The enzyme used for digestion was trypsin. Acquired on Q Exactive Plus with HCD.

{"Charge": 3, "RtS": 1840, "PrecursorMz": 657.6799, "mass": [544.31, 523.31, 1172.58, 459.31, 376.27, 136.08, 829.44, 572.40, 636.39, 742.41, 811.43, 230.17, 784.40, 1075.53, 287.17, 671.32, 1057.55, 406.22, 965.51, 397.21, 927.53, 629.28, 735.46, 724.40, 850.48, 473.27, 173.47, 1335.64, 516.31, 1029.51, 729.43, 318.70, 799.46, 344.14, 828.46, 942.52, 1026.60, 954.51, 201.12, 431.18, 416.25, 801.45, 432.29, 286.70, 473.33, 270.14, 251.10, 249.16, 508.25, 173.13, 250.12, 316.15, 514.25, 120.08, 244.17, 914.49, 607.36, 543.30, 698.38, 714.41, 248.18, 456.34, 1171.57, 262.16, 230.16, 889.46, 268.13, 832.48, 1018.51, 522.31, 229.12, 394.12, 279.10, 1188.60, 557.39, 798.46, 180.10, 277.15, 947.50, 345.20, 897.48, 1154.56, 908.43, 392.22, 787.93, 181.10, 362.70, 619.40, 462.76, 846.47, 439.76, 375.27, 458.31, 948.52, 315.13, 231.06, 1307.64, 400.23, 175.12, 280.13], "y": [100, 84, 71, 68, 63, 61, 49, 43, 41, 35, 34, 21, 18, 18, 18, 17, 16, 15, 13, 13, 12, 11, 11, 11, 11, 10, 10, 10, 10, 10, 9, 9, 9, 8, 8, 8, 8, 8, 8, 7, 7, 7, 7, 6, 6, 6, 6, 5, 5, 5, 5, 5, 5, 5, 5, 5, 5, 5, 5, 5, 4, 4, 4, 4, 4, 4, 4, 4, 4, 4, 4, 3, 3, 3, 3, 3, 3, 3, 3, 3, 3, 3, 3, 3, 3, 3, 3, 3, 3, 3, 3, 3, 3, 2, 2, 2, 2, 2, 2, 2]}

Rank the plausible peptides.
[TMT6plex]-WGAPTSLDDYLM[Oxidation]K[TMT6plex]
ID confidence: 0.99

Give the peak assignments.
[(544.31, "b3+"), (523.31, "y2+"), (1172.58, "b9+"), (459.31, "y2-CH4SO+"), (376.27, "y1+"), (136.08, "immonium Y"), (829.44, "b6+"), (572.40, "y3-CH4SO+"), (636.39, "y3+"), (742.41, "b5+"), (811.43, "b6-H2O+"), (230.17, "tag ion"), (1057.55, "b8+"), (965.51, "y6-CH4SO+"), (629.28, "int(PTSLDD)"), (735.46, "y4-CH4SO+"), (724.40, "b5-H2O+"), (850.48, "y5-CH4SO+"), (473.27, "b2+"), (1335.64, "b10+"), (516.31, "a3+"), (1029.51, "y6+"), (318.70, "y3++"), (799.46, "y4+"), (344.14, "int(LDD)"), (942.52, "b7+"), (201.12, "int(SL)"), (431.18, "int(SLDD)"), (416.25, "b1+"), (801.45, "a6+"), (286.70, "y3-CH4SO++"), (270.14, "int(APT)"), (251.10, "int(DY-CO)"), (249.16, "int(YL-CO)"), (173.13, "int(SL-CO)"), (316.15, "int(SLD)"), (514.25, "int(PTSLD)"), (914.49, "y5+"), (714.41, "a5+"), (262.16, "y2++"), (230.16, "y2-CH4SO++"), (229.12, "int(LD)"), (394.12, "int(DDY)"), (279.10, "int(DY)"), (277.15, "int(YL)"), (1154.56, "b9-H2O+"), (231.06, "int(DD)"), (1307.64, "a10+"), (400.23, "y4++")]

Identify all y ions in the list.
y1, y2, y3, y4, y5 and y6.